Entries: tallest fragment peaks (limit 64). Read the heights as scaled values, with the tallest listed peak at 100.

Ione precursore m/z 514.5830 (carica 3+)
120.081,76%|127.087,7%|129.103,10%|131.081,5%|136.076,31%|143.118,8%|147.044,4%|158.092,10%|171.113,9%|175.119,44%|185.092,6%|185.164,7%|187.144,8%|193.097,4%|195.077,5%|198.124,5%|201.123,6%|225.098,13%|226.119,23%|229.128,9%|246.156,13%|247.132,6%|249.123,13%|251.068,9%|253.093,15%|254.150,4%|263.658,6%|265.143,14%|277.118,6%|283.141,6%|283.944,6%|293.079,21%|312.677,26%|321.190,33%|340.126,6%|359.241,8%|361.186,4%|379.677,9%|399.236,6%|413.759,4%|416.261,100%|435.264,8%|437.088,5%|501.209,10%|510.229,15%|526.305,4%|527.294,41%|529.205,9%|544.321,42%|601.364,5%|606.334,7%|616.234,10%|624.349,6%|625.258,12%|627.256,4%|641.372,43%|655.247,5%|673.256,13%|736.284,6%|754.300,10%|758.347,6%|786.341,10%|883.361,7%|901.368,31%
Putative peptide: FEDHSGIDPQGLAR
Reliability: 99%
Other contenders: none in contention
Modifications: none; Chemical formula: C66H100N20O23; Theoretical neutral mass: 1540.7270 Da; Bond coverage: 11 of 13; From protein: Penicillin-binding protein 1A (mrcA, A0A918PUD7); Protein's organism: Echinicola pacifica; Neutral mass: 1540.727 Da
Explained peaks: 175.119 [y1], 246.156 [y2], 359.241 [y3], 416.261 [y4], 544.321 [y5], 641.372 [y6], 321.190 [y6²⁺], 277.118 [b2], 529.205 [b4], 616.234 [b5], 673.256 [b6], 786.341 [b7], 901.368 [b8], 158.092 [y1-NH3], 229.128 [y2-NH3], 399.236 [y4-NH3], 527.294 [y5-NH3], 624.349 [y6-NH3], 312.677 [y6-NH3²⁺], 655.247 [b6-H2O], 883.361 [b8-H2O], 249.123 [a2], 501.209 [a4], 758.347 [a7], 143.118 [int GI-CO], 171.113 [int GI], 198.124 [int PQ-CO], 225.098 [int HS], 226.119 [int PQ], 253.093 [int DH], 283.141 [int PQG], 340.126 [int DHS], 120.081 [immonium F]

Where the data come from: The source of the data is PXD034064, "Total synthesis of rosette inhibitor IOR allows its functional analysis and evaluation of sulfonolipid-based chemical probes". Proteins were cut into peptides with trypsin.